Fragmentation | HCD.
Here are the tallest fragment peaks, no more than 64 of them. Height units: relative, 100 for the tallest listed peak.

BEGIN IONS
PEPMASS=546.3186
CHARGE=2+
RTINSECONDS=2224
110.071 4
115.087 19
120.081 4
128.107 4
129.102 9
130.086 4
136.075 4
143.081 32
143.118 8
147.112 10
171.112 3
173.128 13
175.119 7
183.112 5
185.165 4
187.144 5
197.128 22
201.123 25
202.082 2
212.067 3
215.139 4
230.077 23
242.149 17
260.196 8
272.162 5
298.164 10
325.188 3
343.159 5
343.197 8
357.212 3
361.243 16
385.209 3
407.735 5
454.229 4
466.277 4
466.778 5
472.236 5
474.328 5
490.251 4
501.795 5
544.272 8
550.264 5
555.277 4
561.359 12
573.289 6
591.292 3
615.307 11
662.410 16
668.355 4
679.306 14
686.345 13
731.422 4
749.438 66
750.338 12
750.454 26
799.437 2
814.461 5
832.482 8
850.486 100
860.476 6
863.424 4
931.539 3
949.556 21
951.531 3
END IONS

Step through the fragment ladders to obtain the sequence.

The precursor's neutral mass is 1090.623 Da, given m/z 546.3186 and charge 2+.

Beginning at water plus a proton (19.018), read the y ions from the C-terminus:
y1 147.112: +128.094 = K
y2 260.196: +113.084 = L/I
y3 361.243: +101.047 = T
y4 474.328: +113.085 = L/I
y5 561.359: +87.031 = S
y6 662.410: +101.051 = T
y7 749.438: +87.028 = S
y8 850.486: +101.048 = T
y9 949.556: +99.070 = V
From the final y ion to the whole peptide (MH+): 142.07 = tentatively A + A

b series from the N-terminal end, starting value H+ (1.007):
b2 143.081: +142.074 = tentatively A + A
b3 242.149: +99.068 = V
b4 343.197: +101.048 = T

From these steps alone: <142.074>VTSTSLTLK. Mass does not tell L from I, so L stands for either.

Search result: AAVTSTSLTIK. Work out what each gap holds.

- AA: calculated 142.074, observed 142.074
Its calculated mass is 1090.623 Da, and the precursor gives 1090.623.

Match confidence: 0.99
Peak labels: 115.087 is a2, 129.102 is y1-H2O, 130.086 is y1-NH3, 143.081 is b2, 143.118 is int. AV-CO, 147.112 is y1, 171.112 is int. AV, 173.128 is int. VT-CO, 183.112 is int. VT-H2O, 187.144 is int. LT-CO, 197.128 is int. LT-H2O, 201.123 is int. VT, 215.139 is int. LT, 242.149 is b3, 260.196 is y2, 272.162 is int. AVT, 325.188 is b4-H2O, 343.197 is b4, 361.243 is y3, 466.277 is y9-H2O^2, 466.778 is y9-H2O^2 iso1, 474.328 is y4, 501.795 is y10-H2O^2, 561.359 is y5, 662.410 is y6, 731.422 is y7-H2O, 749.438 is y7, 832.482 is y8-H2O, 850.486 is y8, 931.539 is y9-H2O, 949.556 is y9